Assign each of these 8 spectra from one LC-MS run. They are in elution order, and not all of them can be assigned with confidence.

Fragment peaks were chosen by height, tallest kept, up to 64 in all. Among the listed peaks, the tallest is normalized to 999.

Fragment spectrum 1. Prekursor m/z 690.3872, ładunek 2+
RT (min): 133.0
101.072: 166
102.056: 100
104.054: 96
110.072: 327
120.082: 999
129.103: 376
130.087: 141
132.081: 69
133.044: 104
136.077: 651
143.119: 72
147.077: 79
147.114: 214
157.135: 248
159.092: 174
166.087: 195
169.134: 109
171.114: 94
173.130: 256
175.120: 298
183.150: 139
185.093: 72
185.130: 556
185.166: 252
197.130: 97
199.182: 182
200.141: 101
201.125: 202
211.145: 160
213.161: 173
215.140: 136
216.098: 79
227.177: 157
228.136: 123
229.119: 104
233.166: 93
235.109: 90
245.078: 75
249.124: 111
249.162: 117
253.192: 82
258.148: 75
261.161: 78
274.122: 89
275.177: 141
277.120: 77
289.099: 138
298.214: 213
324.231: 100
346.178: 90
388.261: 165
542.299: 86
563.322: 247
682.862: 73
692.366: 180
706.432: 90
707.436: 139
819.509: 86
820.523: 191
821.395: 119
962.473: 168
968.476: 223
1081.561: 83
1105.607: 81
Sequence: IALLFEEPFTAK selected as M+1, 0.99
Chemical formula: C67H103N13O18 | Monoisotopic mass: 1377.7544 Da | Bond coverage: 6 of 11 | Protein: Phosphatidyl-N-methylethanolamine N-methyltransferase (OPI3, A0A1D8PKM5) | Species: Candida albicans
Fragment matches:
101.072: 166 [?]
102.056: 100 [immonium E]
104.054: 96 [?]
110.072: 327 [?]
120.082: 999 [immonium F]
129.103: 376 [y1-H2O+]
130.087: 141 [y1-NH3+]
132.081: 69 [?]
133.044: 104 [?]
136.077: 651 [?]
143.119: 72 [?]
147.077: 79 [?]
147.114: 214 [y1+]
157.135: 248 [a2+]
159.092: 174 [?]
166.087: 195 [?]
169.134: 109 [?]
171.114: 94 [?]
173.130: 256 [?]
175.120: 298 [?]
183.150: 139 [?]
185.093: 72 [?]
185.130: 556 [b2+]
185.166: 252 [?]
197.130: 97 [?]
199.182: 182 [?]
200.141: 101 [y2-H2O+]
201.125: 202 [y2-NH3+]
211.145: 160 [?]
213.161: 173 [?]
215.140: 136 [?]
216.098: 79 [?]
227.177: 157 [?]
228.136: 123 [?]
229.119: 104 [?]
233.166: 93 [?]
235.109: 90 [?]
245.078: 75 [?]
249.124: 111 [?]
249.162: 117 [?]
253.192: 82 [?]
258.148: 75 [?]
261.161: 78 [?]
274.122: 89 [?]
275.177: 141 [?]
277.120: 77 [?]
289.099: 138 [?]
298.214: 213 [b3+]
324.231: 100 [?]
346.178: 90 [internal-PFT]
388.261: 165 [?]
542.299: 86 [?]
563.322: 247 [y5+]
682.862: 73 [?]
692.366: 180 [y6+]
706.432: 90 [?]
707.436: 139 [?]
819.509: 86 [?]
820.523: 191 [?]
821.395: 119 [?]
962.473: 168 [?]
968.476: 223 [y8+]
1081.561: 83 [y9+]
1105.607: 81 [?]

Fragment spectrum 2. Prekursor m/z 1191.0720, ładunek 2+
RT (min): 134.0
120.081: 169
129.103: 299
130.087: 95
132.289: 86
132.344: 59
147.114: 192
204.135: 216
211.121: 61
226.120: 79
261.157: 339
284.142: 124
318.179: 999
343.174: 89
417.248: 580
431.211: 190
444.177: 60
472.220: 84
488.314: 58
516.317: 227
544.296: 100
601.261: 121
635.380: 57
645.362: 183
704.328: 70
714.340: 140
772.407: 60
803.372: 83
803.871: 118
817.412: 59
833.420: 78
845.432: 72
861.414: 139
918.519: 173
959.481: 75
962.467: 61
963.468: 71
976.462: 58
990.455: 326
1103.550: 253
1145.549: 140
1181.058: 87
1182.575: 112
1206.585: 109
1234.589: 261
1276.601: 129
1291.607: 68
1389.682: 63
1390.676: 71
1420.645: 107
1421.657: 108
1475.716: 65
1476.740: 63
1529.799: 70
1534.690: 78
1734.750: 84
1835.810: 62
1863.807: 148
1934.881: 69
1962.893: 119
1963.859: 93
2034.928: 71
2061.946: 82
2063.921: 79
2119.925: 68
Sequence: ARDEELFELMGENAEEVVGGGK selected as M+2, 0.99
Chemical formula: C100H159N27O38S | Monoisotopic mass: 2378.1060 Da | Bond coverage: 19 of 21 | Protein: Mitochondrial 54S ribosomal protein YmL36 (MRPL36, Q59YH5) | Species: Candida albicans
Fragment matches:
120.081: 169 [immonium F]
129.103: 299 [y1-H2O+]
130.087: 95 [y1-NH3+]
132.289: 86 [?]
132.344: 59 [?]
147.114: 192 [y1+]
204.135: 216 [y2+]
211.121: 61 [b2-NH3+]
226.120: 79 [?]
261.157: 339 [y3+]
284.142: 124 [?]
318.179: 999 [y4+]
343.174: 89 [b3+]
417.248: 580 [y5+]
431.211: 190 [?]
444.177: 60 [internal-ENAE]
472.220: 84 [b4+]
488.314: 58 [?]
516.317: 227 [y6+]
544.296: 100 [?]
601.261: 121 [b5+]
635.380: 57 [?]
645.362: 183 [y7+]
704.328: 70 [?]
714.340: 140 [b6+]
772.407: 60 [?]
803.372: 83 [b14++]
803.871: 118 [b14++ isotope]
817.412: 59 [?]
833.420: 78 [a7+]
845.432: 72 [y9+]
861.414: 139 [b7+]
918.519: 173 [?]
959.481: 75 [y10+]
962.467: 61 [a8+]
963.468: 71 [a8+ isotope]
976.462: 58 [?]
990.455: 326 [b8+]
1103.550: 253 [b9+]
1145.549: 140 [y12+]
1181.058: 87 [precursor-H2O++]
1182.575: 112 [?]
1206.585: 109 [a10+]
1234.589: 261 [b10+]
1276.601: 129 [y13+]
1291.607: 68 [b11+]
1389.682: 63 [y14+]
1390.676: 71 [y14+ isotope]
1420.645: 107 [b12+]
1421.657: 108 [b12+ isotope]
1475.716: 65 [?]
1476.740: 63 [?]
1529.799: 70 [?]
1534.690: 78 [b13+]
1734.750: 84 [b15+]
1835.810: 62 [a16+]
1863.807: 148 [b16+]
1934.881: 69 [a17+]
1962.893: 119 [b17+]
1963.859: 93 [?]
2034.928: 71 [?]
2061.946: 82 [b18+]
2063.921: 79 [?]
2119.925: 68 [?]

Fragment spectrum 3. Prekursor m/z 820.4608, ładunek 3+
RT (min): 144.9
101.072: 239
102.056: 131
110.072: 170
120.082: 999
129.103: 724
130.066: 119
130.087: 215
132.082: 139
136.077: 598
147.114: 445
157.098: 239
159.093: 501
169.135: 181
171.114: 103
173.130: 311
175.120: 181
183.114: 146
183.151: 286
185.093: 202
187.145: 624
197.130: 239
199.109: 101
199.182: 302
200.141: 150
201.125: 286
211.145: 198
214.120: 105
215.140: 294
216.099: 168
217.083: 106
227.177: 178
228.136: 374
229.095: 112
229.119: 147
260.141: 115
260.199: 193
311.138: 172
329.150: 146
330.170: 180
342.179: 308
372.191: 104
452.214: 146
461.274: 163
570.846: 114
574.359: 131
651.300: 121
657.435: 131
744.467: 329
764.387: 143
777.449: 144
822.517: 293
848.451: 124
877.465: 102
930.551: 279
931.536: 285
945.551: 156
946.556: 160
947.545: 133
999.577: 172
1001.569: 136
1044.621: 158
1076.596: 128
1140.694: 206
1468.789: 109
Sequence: LLPTTSTYLPSGSPLWSGQVLIK selected as M+1, 0.90
Chemical formula: C115H184N26O33 | Monoisotopic mass: 2457.3519 Da | Bond coverage: 9 of 22 | Protein: S-adenosylmethionine-homocysteine S-methyltransferase (SAM4, A0A1D8PEB0) | Species: Candida albicans
Fragment matches:
101.072: 239 [immonium Q]
102.056: 131 [?]
110.072: 170 [?]
120.082: 999 [?]
129.103: 724 [y1-H2O+]
130.066: 119 [?]
130.087: 215 [y1-NH3+]
132.082: 139 [?]
136.077: 598 [immonium Y]
147.114: 445 [y1+]
157.098: 239 [?]
159.093: 501 [immonium W]
169.135: 181 [?]
171.114: 103 [?]
173.130: 311 [?]
175.120: 181 [?]
183.114: 146 [?]
183.151: 286 [?]
185.093: 202 [?]
187.145: 624 [y3++]
197.130: 239 [?]
199.109: 101 [?]
199.182: 302 [a2+]
200.141: 150 [?]
201.125: 286 [?]
211.145: 198 [?]
214.120: 105 [?]
215.140: 294 [?]
216.099: 168 [?]
217.083: 106 [?]
227.177: 178 [b2+]
228.136: 374 [?]
229.095: 112 [?]
229.119: 147 [?]
260.141: 115 [?]
260.199: 193 [y2+]
311.138: 172 [?]
329.150: 146 [internal-PSGS]
330.170: 180 [?]
342.179: 308 [?]
372.191: 104 [internal-SGQV]
452.214: 146 [?]
461.274: 163 [?]
570.846: 114 [y10++]
574.359: 131 [?]
651.300: 121 [internal-PTTSTY]
657.435: 131 [y6+]
744.467: 329 [y7+]
764.387: 143 [?]
777.449: 144 [?]
822.517: 293 [?]
848.451: 124 [?]
877.465: 102 [b8+]
930.551: 279 [y8+]
931.536: 285 [?]
945.551: 156 [?]
946.556: 160 [?]
947.545: 133 [?]
999.577: 172 [?]
1001.569: 136 [?]
1044.621: 158 [?]
1076.596: 128 [?]
1140.694: 206 [y10+]
1468.789: 109 [?]

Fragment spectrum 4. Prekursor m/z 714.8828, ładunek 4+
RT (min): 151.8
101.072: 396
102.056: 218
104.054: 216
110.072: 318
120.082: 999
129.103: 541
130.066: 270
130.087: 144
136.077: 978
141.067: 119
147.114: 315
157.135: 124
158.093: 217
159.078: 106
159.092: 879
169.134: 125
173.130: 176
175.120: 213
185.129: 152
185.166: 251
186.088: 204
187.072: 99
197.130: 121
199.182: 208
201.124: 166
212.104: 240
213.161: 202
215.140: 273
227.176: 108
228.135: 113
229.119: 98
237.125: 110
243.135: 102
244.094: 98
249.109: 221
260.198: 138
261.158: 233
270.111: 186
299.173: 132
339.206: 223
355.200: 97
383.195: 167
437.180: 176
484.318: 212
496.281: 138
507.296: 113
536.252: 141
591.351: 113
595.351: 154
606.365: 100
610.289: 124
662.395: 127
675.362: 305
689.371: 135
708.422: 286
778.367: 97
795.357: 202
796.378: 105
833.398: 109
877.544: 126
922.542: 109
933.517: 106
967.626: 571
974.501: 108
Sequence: DSPHVLEGEGDKNPNWIPGDLIVLLK selected as M+1, 0.85
Chemical formula: C129H203N33O40 | Monoisotopic mass: 2854.4865 Da | Bond coverage: 7 of 25 | Protein: DnaJ-related protein SCJ1 (CAALFM_C601460CA, A0A1D8PPM1) | Species: Candida albicans
Fragment matches:
101.072: 396 [?]
102.056: 218 [immonium E]
104.054: 216 [?]
110.072: 318 [immonium H]
120.082: 999 [?]
129.103: 541 [y1-H2O+]
130.066: 270 [?]
130.087: 144 [y1-NH3+]
136.077: 978 [?]
141.067: 119 [?]
147.114: 315 [y1+]
157.135: 124 [?]
158.093: 217 [?]
159.078: 106 [?]
159.092: 879 [immonium W]
169.134: 125 [?]
173.130: 176 [?]
175.120: 213 [?]
185.129: 152 [?]
185.166: 251 [?]
186.088: 204 [?]
187.072: 99 [?]
197.130: 121 [?]
199.182: 208 [?]
201.124: 166 [?]
212.104: 240 [?]
213.161: 202 [?]
215.140: 273 [?]
227.176: 108 [?]
228.135: 113 [?]
229.119: 98 [?]
237.125: 110 [?]
243.135: 102 [?]
244.094: 98 [internal-GEG]
249.109: 221 [?]
260.198: 138 [y2+]
261.158: 233 [?]
270.111: 186 [internal-PGD]
299.173: 132 [?]
339.206: 223 [?]
355.200: 97 [?]
383.195: 167 [internal-IPGD]
437.180: 176 [b4+]
484.318: 212 [y9++]
496.281: 138 [internal-PGDLI]
507.296: 113 [?]
536.252: 141 [b5+]
591.351: 113 [?]
595.351: 154 [internal-PGDLIV]
606.365: 100 [?]
610.289: 124 [?]
662.395: 127 [?]
675.362: 305 [?]
689.371: 135 [?]
708.422: 286 [?]
778.367: 97 [b7+]
795.357: 202 [b15++]
796.378: 105 [?]
833.398: 109 [?]
877.544: 126 [?]
922.542: 109 [?]
933.517: 106 [?]
967.626: 571 [y9+]
974.501: 108 [?]

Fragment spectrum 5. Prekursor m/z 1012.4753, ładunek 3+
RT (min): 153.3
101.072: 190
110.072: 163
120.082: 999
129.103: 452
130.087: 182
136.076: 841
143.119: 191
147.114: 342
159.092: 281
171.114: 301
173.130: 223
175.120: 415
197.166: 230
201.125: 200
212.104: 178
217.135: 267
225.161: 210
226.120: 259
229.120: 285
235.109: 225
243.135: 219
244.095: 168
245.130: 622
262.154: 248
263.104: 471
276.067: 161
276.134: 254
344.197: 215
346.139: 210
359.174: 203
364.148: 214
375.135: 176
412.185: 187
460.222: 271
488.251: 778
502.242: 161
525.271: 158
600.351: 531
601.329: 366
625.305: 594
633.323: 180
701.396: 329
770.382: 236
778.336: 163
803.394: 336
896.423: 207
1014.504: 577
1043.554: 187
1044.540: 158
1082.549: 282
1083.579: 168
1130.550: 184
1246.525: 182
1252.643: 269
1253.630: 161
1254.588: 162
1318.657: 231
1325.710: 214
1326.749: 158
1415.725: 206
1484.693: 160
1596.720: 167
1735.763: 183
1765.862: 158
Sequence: DFVNDYC(+57.02)LPADQIYFEQLSDIPSER selected as M+1, 0.65
Fragment matches:
101.072: 190 [immonium Q]
110.072: 163 [?]
120.082: 999 [immonium F]
129.103: 452 [?]
130.087: 182 [?]
136.076: 841 [immonium Y]
143.119: 191 [?]
147.114: 342 [?]
159.092: 281 [?]
171.114: 301 [?]
173.130: 223 [?]
175.120: 415 [y1+]
197.166: 230 [?]
201.125: 200 [?]
212.104: 178 [?]
217.135: 267 [?]
225.161: 210 [?]
226.120: 259 [?]
229.120: 285 [?]
235.109: 225 [a2+]
243.135: 219 [?]
244.095: 168 [?]
245.130: 622 [?]
262.154: 248 [?]
263.104: 471 [b2+]
276.067: 161 [?]
276.134: 254 [?]
344.197: 215 [?]
346.139: 210 [?]
359.174: 203 [?]
364.148: 214 [?]
375.135: 176 [?]
412.185: 187 [internal-PADQ]
460.222: 271 [?]
488.251: 778 [y4+]
502.242: 161 [?]
525.271: 158 [internal-PADQI]
600.351: 531 [?]
601.329: 366 [y5+]
625.305: 594 [?]
633.323: 180 [?]
701.396: 329 [?]
770.382: 236 [?]
778.336: 163 [?]
803.394: 336 [y7+]
896.423: 207 [?]
1014.504: 577 [?]
1043.554: 187 [?]
1044.540: 158 [y9+]
1082.549: 282 [?]
1083.579: 168 [?]
1130.550: 184 [?]
1246.525: 182 [?]
1252.643: 269 [?]
1253.630: 161 [?]
1254.588: 162 [?]
1318.657: 231 [?]
1325.710: 214 [?]
1326.749: 158 [?]
1415.725: 206 [?]
1484.693: 160 [?]
1596.720: 167 [?]
1735.763: 183 [?]
1765.862: 158 [?]

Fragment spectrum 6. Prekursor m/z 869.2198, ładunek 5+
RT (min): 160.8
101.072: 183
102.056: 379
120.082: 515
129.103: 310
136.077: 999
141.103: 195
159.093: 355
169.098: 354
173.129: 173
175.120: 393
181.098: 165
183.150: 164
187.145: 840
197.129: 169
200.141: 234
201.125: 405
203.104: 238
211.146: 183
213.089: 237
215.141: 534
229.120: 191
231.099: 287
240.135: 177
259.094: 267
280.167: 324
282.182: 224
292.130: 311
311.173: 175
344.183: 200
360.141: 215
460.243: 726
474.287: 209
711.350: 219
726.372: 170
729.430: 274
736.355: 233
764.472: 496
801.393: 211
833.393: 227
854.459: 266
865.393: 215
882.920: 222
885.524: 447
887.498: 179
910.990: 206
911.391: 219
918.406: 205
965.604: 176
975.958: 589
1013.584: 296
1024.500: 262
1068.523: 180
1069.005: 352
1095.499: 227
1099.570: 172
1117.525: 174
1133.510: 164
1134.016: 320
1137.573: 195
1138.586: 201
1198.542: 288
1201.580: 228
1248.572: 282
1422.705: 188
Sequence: TLEELVELGNLETIYQTEEWGEVEDTHDVDKHDWLR selected as M+1, 0.70 / TLEELVELGN(+0.98)LETIYQTEEWGEVEDTHDVDKHDWLR, 0.20
Protein: ATP synthase complex assembly protein (CAALFM_C102290CA, A0A1D8PCP8) | Species: Candida albicans
Fragment matches under the best match:
101.072: 183 [immonium Q]
102.056: 379 [immonium E]
120.082: 515 [?]
129.103: 310 [?]
136.077: 999 [immonium Y]
141.103: 195 [?]
159.093: 355 [immonium W]
169.098: 354 [?]
173.129: 173 [?]
175.120: 393 [y1+]
181.098: 165 [?]
183.150: 164 [?]
187.145: 840 [a2+]
197.129: 169 [b2-H2O+]
200.141: 234 [?]
201.125: 405 [?]
203.104: 238 [?]
211.146: 183 [?]
213.089: 237 [?]
215.141: 534 [b2+]
229.120: 191 [?]
231.099: 287 [?]
240.135: 177 [?]
259.094: 267 [?]
280.167: 324 [?]
282.182: 224 [?]
292.130: 311 [?]
311.173: 175 [?]
344.183: 200 [b3+]
360.141: 215 [internal-TEE]
460.243: 726 [?]
474.287: 209 [y3+]
711.350: 219 [y11++]
726.372: 170 [y5+]
729.430: 274 [?]
736.355: 233 [?]
764.472: 496 [?]
801.393: 211 [?]
833.393: 227 [y13++]
854.459: 266 [y6+]
865.393: 215 [?]
882.920: 222 [y14++]
885.524: 447 [?]
887.498: 179 [?]
910.990: 206 [?]
911.391: 219 [?]
918.406: 205 [?]
965.604: 176 [?]
975.958: 589 [y16++]
1013.584: 296 [?]
1024.500: 262 [?]
1068.523: 180 [?]
1069.005: 352 [y17++]
1095.499: 227 [?]
1099.570: 172 [?]
1117.525: 174 [?]
1133.510: 164 [y18++]
1134.016: 320 [y18++ isotope]
1137.573: 195 [?]
1138.586: 201 [?]
1198.542: 288 [?]
1201.580: 228 [?]
1248.572: 282 [y20++]
1422.705: 188 [?]

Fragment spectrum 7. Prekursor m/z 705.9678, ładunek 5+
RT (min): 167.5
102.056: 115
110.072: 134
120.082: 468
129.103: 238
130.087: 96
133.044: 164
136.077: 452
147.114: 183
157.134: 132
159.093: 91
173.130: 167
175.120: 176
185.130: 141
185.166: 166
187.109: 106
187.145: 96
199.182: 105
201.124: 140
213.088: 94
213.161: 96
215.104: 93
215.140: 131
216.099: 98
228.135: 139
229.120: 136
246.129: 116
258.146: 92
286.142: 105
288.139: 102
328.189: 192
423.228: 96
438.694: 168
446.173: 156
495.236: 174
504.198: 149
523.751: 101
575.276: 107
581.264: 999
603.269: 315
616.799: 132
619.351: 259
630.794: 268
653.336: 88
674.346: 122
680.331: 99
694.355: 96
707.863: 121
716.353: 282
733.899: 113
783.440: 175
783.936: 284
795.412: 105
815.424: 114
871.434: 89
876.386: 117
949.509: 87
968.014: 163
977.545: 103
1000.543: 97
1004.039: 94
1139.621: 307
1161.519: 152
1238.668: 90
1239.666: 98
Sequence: DHHNVIC(+57.02)LGDVVASGANSIVDLVYTQKPVFEK selected as M+1, 0.95
Chemical formula: C156H246N42O49S | Monoisotopic mass: 3523.7770 Da | Bond coverage: 15 of 31
Fragment matches:
102.056: 115 [immonium E]
110.072: 134 [immonium H]
120.082: 468 [immonium F]
129.103: 238 [y1-H2O+]
130.087: 96 [y1-NH3+]
133.044: 164 [immonium C(cam)]
136.077: 452 [immonium Y]
147.114: 183 [y1+]
157.134: 132 [?]
159.093: 91 [?]
173.130: 167 [internal-SI-CO]
175.120: 176 [?]
185.130: 141 [?]
185.166: 166 [internal-VI-CO]
187.109: 106 [internal-DV-CO]
187.145: 96 [?]
199.182: 105 [?]
201.124: 140 [internal-SI]
213.088: 94 [?]
213.161: 96 [internal-VI]
215.104: 93 [internal-DV]
215.140: 131 [?]
216.099: 98 [internal-ASG]
228.135: 139 [?]
229.120: 136 [internal-DL]
246.129: 116 [?]
258.146: 92 [y2-H2O+]
286.142: 105 [internal-LGD]
288.139: 102 [?]
328.189: 192 [internal-IVD]
423.228: 96 [y3+]
438.694: 168 [b7++]
446.173: 156 [internal-C(+57.02)LGD]
495.236: 174 [b8++]
504.198: 149 [b4+]
523.751: 101 [b9++]
575.276: 107 [a5+]
581.264: 999 [b10++]
603.269: 315 [b5+]
616.799: 132 [?]
619.351: 259 [y5+]
630.794: 268 [b11++]
653.336: 88 [?]
674.346: 122 [?]
680.331: 99 [b12++]
694.355: 96 [?]
707.863: 121 [?]
716.353: 282 [b6+]
733.899: 113 [y12++]
783.440: 175 [y13++]
783.936: 284 [y13++ isotope]
795.412: 105 [?]
815.424: 114 [?]
871.434: 89 [?]
876.386: 117 [b7+]
949.509: 87 [?]
968.014: 163 [?]
977.545: 103 [?]
1000.543: 97 [?]
1004.039: 94 [?]
1139.621: 307 [y9+]
1161.519: 152 [b10+]
1238.668: 90 [?]
1239.666: 98 [?]

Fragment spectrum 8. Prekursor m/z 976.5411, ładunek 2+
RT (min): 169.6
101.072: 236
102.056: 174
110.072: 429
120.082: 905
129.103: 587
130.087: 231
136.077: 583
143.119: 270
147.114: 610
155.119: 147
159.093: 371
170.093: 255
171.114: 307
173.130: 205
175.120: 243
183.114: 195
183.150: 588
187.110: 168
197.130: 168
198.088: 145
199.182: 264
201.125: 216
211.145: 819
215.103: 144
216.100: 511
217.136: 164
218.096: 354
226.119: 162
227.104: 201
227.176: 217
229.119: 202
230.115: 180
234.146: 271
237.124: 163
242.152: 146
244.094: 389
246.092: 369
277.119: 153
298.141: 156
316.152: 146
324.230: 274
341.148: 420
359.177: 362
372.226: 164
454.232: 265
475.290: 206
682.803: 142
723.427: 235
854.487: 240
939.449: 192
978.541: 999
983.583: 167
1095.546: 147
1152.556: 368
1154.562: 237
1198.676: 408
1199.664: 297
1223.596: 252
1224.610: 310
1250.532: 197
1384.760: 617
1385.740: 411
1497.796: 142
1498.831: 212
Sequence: NEPIIWNTFIHNLLAR selected as M+1, 0.99
Chemical formula: C91H139N25O23 | Monoisotopic mass: 1950.0476 Da | Bond coverage: 8 of 15 | Protein: Mitochondrial 15S rRNA processing factor CCM1 (PPR4, A0A1D8PN34) | Species: Candida albicans
Fragment matches:
101.072: 236 [?]
102.056: 174 [immonium E]
110.072: 429 [immonium H]
120.082: 905 [immonium F]
129.103: 587 [?]
130.087: 231 [?]
136.077: 583 [?]
143.119: 270 [?]
147.114: 610 [?]
155.119: 147 [?]
159.093: 371 [immonium W]
170.093: 255 [?]
171.114: 307 [?]
173.130: 205 [?]
175.120: 243 [y1+]
183.114: 195 [?]
183.150: 588 [?]
187.110: 168 [?]
197.130: 168 [?]
198.088: 145 [?]
199.182: 264 [?]
201.125: 216 [?]
211.145: 819 [?]
215.103: 144 [?]
216.100: 511 [a2+]
217.136: 164 [?]
218.096: 354 [?]
226.119: 162 [?]
227.104: 201 [?]
227.176: 217 [?]
229.119: 202 [?]
230.115: 180 [?]
234.146: 271 [?]
237.124: 163 [?]
242.152: 146 [?]
244.094: 389 [b2+]
246.092: 369 [?]
277.119: 153 [?]
298.141: 156 [?]
316.152: 146 [?]
324.230: 274 [internal-PII]
341.148: 420 [b3+]
359.177: 362 [?]
372.226: 164 [?]
454.232: 265 [b4+]
475.290: 206 [?]
682.803: 142 [?]
723.427: 235 [y6+]
854.487: 240 [y14++]
939.449: 192 [?]
978.541: 999 [?]
983.583: 167 [y8+]
1095.546: 147 [?]
1152.556: 368 [?]
1154.562: 237 [?]
1198.676: 408 [y10+]
1199.664: 297 [?]
1223.596: 252 [?]
1224.610: 310 [?]
1250.532: 197 [?]
1384.760: 617 [y11+]
1385.740: 411 [?]
1497.796: 142 [?]
1498.831: 212 [?]

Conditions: Sample source (organism): Candida albicans. Sample details: material: isolated mitochondria; extract: FASP trypsin digest. Enzymatic digestion was performed using trypsin. Instrument: LTQ Orbitrap Elite; fragmentation: HCD.